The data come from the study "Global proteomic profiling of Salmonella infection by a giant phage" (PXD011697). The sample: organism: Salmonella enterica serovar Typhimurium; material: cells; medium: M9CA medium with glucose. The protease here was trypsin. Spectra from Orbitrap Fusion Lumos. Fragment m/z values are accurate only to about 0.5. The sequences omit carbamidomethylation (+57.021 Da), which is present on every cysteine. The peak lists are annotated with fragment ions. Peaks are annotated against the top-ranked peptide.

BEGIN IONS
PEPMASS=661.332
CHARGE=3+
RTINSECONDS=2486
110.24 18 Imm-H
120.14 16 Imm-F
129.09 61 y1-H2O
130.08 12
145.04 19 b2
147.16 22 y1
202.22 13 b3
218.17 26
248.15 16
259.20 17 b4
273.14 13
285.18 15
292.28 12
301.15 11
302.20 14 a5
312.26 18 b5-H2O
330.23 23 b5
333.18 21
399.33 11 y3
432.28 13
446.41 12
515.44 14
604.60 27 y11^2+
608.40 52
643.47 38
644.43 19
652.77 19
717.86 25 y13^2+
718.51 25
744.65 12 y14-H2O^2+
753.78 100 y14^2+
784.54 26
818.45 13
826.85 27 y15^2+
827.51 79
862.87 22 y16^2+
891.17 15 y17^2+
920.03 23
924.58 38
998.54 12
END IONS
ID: SGGGAFANINRPVSGPTHDK
Conf.: strong, 90%
Backbone bonds with an ion: 9 of 19